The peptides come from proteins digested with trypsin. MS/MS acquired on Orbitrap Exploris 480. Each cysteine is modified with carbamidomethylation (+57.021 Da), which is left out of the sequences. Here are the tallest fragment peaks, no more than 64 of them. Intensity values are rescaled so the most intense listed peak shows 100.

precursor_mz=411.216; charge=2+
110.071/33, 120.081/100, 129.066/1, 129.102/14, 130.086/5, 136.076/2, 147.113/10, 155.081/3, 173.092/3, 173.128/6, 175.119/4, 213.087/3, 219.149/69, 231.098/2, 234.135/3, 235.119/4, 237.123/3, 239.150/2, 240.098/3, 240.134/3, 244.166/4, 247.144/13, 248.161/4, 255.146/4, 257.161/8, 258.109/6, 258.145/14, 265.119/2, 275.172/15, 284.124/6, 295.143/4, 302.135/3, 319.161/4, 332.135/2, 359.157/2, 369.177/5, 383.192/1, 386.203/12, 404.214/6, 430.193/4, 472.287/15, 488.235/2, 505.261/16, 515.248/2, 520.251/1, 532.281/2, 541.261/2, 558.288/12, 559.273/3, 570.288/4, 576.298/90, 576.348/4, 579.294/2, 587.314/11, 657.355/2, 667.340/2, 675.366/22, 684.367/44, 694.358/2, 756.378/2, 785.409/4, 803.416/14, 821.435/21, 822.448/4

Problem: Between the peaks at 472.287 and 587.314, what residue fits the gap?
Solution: The gap equals 115.027 and corresponds to aspartate (D), which has a residue mass of 115.027.

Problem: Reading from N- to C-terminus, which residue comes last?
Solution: R (arginine).

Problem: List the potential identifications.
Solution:
1. HPDLSPR | very strong

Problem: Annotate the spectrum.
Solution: 175.119 is y1, 472.287 is y4, 587.314 is y5, 684.367 is y6, 235.119 is b2, 255.146 is y2-NH3, 570.288 is y5-NH3, 667.340 is y6-NH3, 332.135 is b3-H2O, 110.071 is imm(H)

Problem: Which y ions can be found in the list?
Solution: y1, y4, y5 and y6.

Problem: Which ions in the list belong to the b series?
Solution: b2.

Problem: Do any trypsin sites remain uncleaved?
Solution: None present.

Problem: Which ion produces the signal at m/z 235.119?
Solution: m/z 235.119 is due to b2, that is, the first 2 residues (HP), charge 1+.